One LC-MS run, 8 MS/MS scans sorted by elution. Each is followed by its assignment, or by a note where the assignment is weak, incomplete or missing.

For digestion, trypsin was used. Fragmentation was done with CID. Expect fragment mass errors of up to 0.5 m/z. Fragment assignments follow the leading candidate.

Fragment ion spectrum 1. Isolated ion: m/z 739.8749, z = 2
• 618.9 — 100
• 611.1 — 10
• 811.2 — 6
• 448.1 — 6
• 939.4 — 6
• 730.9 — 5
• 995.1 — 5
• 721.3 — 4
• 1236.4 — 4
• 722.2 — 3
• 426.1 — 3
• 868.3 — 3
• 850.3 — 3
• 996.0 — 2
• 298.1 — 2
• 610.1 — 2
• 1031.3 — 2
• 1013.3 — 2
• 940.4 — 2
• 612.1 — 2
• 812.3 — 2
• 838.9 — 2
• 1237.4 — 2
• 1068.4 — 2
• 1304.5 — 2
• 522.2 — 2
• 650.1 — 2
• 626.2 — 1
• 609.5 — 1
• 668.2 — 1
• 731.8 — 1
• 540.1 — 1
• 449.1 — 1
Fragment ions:
448.1	y3
449.1	y3 iso1
522.2	b5-NH3
611.1	y4
612.1	y4 iso1
618.9	y10++
668.2	b6
721.3	b7-H2O
730.9	parent-H2O++
811.2	y6
812.3	y6 iso1
850.3	b8-H2O
868.3	b8
1013.3	b9-H2O
1031.3	b9
1236.4	y10
1237.4	y10 iso1
1304.5	b11
Call: ELPAKQ[+0.9840]AEYC[+57.0215]IR
Match confidence: tentative
Neutral mass: 1477.735 Da

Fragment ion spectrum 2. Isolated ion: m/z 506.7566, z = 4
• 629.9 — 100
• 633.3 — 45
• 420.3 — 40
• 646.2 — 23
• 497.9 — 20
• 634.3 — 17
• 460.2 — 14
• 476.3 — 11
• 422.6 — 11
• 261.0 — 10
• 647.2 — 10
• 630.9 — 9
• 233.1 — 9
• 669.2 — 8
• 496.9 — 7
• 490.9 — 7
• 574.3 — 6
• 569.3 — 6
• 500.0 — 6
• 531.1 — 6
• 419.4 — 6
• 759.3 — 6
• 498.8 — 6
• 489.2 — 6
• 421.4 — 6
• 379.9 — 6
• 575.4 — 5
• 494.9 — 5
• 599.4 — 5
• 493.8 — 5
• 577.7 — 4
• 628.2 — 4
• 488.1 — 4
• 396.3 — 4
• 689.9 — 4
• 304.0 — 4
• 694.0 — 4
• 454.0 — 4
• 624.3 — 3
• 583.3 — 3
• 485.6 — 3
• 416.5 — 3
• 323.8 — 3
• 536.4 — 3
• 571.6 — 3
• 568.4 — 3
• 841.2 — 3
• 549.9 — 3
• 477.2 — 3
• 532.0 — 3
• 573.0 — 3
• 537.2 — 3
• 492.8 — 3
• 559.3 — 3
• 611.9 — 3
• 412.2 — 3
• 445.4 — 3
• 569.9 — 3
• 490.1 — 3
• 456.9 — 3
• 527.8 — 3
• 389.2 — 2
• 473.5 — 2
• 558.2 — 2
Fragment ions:
422.6	b12+++
460.2	b13+++
476.3	b9++
633.3	b12++
646.2	y5
647.2	y5 iso1
759.3	y6
Call: KHADSVAELGEQIDN[+0.9840]LQR
Match confidence: tentative
Other contenders: KHADSVAELGEQIDNLQ[+0.9840]R, tentative
Neutral mass: 2022.997 Da

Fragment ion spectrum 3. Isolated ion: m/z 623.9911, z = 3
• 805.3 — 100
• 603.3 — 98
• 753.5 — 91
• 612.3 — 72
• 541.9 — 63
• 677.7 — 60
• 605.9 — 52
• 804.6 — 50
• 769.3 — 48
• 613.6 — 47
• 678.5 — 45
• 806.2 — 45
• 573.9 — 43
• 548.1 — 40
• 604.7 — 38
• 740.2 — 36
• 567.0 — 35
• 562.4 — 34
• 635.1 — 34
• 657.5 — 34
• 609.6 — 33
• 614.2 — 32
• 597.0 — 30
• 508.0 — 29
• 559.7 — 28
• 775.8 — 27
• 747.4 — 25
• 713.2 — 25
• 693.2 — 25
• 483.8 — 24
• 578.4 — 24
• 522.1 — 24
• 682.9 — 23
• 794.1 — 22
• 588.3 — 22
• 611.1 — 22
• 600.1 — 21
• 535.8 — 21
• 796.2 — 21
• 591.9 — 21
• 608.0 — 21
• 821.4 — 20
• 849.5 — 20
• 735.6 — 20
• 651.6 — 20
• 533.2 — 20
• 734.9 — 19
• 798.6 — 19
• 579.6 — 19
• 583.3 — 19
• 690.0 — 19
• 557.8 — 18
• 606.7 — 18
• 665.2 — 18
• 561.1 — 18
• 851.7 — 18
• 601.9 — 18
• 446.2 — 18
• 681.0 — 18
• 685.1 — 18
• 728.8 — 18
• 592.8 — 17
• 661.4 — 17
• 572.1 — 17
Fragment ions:
446.2	y4
483.8	b9++
548.1	b11++
559.7	y11++
603.3	y12++
769.3	b15++
805.3	b16++
Call: AMTTFLSTLGAQCVIASR
Match confidence: doubtful
Neutral mass: 1868.951 Da

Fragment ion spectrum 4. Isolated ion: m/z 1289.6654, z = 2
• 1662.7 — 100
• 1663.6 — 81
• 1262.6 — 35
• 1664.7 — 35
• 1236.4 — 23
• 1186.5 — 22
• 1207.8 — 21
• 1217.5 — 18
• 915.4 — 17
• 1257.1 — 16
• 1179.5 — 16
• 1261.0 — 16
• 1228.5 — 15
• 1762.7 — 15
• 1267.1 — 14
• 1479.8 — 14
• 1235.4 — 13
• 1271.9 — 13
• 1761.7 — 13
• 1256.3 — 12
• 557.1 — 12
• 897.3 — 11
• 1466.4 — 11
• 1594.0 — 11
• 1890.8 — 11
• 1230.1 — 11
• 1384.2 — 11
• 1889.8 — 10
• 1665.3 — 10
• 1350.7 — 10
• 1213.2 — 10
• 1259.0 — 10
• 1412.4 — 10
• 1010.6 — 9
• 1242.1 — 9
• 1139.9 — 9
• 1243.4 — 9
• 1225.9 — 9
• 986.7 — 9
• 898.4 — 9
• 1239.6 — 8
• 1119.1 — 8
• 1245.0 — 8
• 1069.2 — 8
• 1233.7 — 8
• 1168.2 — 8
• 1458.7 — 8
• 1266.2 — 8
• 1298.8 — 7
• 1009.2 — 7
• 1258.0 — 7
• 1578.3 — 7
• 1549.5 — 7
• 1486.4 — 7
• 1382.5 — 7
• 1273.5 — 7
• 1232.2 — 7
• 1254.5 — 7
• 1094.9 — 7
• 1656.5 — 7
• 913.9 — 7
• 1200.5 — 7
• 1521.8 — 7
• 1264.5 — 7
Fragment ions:
557.1	b6-H2O
897.3	b9-H2O
915.4	b9
1009.2	y9
1094.9	y21-H2O++
1168.2	y23++
1179.5	y11
1200.5	a12
1228.5	b12
1236.4	y12
1662.7	y16
1663.6	y16 iso1
1761.7	y17
1762.7	y17 iso1
1889.8	y18
1890.8	y18 iso1
Call: ELGAFGLQVPSELGGLGLSNTQYAR as its M+1 isotope
Match confidence: tentative
Neutral mass: 2577.316 Da (M+1 peak)

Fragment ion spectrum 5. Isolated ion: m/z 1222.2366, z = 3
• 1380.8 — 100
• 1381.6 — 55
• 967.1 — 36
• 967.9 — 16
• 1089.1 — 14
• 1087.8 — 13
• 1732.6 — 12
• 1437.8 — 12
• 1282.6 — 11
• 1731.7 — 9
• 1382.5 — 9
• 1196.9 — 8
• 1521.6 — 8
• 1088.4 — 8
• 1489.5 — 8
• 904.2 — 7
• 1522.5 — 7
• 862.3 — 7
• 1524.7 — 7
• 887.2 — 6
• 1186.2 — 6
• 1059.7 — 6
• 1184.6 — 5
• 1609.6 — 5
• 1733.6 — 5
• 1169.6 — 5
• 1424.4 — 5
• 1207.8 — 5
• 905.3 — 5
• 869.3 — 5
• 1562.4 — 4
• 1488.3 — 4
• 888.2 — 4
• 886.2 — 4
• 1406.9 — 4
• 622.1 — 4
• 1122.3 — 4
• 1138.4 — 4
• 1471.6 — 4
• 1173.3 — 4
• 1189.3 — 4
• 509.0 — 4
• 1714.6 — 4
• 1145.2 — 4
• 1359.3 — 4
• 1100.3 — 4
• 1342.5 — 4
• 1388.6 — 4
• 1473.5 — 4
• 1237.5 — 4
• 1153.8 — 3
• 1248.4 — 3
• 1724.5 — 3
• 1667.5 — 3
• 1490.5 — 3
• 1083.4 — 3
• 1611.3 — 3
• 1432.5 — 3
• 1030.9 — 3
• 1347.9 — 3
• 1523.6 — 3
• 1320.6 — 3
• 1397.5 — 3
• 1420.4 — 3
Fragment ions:
509.0	y4
622.1	y5
886.2	b8-H2O
887.2	b8-NH3
888.2	b8-NH3 iso1
904.2	b8
905.3	b8 iso1
967.1	y15++
1030.9	y16++
1083.4	b10-NH3
1087.8	y18++
1100.3	b10
1189.3	y9
1282.6	y21++
1380.8	y23++
1471.6	b13-H2O
1489.5	b13
1490.5	b13 iso1
1521.6	b26++
1731.7	b16
Call: SMIDNETLPVEFLGGQPLC[+57.0215]MNQYYQILSSC[+57.0215]R as its M+1 isotope
Match confidence: leaning
Neutral mass: 3663.688 Da (M+1 peak)

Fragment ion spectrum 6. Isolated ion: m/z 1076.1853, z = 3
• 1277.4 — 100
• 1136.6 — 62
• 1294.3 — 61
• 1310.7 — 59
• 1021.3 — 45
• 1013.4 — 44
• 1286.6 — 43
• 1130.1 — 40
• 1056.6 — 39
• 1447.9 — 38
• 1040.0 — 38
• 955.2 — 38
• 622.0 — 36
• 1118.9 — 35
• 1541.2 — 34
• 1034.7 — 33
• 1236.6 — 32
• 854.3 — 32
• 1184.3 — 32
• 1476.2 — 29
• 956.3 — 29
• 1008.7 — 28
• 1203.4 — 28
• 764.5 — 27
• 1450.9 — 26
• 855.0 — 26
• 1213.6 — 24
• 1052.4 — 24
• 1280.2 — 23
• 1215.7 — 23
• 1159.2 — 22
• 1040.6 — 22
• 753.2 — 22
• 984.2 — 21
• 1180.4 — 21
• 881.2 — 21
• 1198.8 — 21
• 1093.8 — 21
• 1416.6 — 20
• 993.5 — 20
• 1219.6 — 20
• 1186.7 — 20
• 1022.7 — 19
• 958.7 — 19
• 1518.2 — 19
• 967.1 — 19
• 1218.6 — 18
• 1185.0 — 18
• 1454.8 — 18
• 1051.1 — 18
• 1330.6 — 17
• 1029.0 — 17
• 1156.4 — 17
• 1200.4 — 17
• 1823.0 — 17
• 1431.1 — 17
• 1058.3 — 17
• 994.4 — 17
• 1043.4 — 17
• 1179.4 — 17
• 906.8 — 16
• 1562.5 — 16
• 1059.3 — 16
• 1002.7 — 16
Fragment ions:
622.0	y5
753.2	y6
854.3	y7
881.2	b8
955.2	y8
956.3	y8 iso1
1136.6	b21++
1179.4	b11
1186.7	b22++
1823.0	b17
Call: VIITEIDPINALQAAMEGYEVTTMDEAC[+57.0215]K as its M+1 isotope
Match confidence: leaning
Neutral mass: 3225.534 Da (M+1 peak)

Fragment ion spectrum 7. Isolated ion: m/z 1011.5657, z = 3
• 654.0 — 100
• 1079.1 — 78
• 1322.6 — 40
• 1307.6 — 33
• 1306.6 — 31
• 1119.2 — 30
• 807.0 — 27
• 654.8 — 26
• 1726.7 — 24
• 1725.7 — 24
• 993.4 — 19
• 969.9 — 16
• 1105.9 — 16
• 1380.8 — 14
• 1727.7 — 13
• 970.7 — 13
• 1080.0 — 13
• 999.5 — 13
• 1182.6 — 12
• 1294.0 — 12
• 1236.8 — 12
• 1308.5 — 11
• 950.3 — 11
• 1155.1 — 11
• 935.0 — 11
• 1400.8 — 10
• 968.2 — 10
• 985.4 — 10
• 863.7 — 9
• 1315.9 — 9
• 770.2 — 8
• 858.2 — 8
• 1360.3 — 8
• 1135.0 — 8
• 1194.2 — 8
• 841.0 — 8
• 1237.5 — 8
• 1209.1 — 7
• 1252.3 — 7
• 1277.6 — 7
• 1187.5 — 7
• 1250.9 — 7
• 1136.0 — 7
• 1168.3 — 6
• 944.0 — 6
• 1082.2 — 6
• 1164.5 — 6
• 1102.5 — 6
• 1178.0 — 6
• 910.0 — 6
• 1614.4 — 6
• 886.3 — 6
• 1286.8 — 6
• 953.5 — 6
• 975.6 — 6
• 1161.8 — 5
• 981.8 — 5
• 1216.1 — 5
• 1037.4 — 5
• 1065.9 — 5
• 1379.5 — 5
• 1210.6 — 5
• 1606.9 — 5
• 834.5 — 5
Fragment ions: none made
Call: unassigned
Neutral mass: 3031.675 Da

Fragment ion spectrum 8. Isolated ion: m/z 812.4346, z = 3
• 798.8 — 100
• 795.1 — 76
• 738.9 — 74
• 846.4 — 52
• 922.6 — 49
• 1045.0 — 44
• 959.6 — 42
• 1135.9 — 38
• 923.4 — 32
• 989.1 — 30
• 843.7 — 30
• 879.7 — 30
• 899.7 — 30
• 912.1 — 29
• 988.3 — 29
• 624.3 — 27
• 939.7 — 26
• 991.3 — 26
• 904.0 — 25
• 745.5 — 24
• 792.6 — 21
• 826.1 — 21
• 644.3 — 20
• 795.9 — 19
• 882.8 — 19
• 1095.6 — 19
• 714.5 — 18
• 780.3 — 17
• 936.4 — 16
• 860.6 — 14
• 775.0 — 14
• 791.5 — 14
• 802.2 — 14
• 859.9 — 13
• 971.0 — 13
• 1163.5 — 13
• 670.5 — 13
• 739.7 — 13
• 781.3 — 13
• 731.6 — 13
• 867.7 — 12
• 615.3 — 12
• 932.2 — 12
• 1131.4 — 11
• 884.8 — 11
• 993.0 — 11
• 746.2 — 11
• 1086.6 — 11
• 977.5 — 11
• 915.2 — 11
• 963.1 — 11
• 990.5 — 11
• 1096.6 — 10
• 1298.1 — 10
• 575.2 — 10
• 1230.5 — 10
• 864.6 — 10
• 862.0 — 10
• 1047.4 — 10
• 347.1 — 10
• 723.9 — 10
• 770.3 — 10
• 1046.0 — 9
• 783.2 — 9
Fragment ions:
347.1	y3
624.3	y12++
644.3	y6
723.9	y14++
738.9	b14++
745.5	y7
795.1	b15++
846.4	y8
862.0	y16++
932.2	b18++
959.6	y9
988.3	b19++
1045.0	b20++
1086.6	b21-H2O++
1135.9	b22-H2O++
Call: LDQAGEVLYQACNAITTAILTVK
Match confidence: fairly confident
Elemental formula: C107H179N27O35S; Calculated mass: 2434.2778 Da; Precursor mass error: +1.7 ppm; Backbone bonds with an ion: 10 of 22; Neutral mass: 2434.282 Da; Order taken from the database: L1-V7, L8-Y9, Q10-A11, C12-A14, T21-K23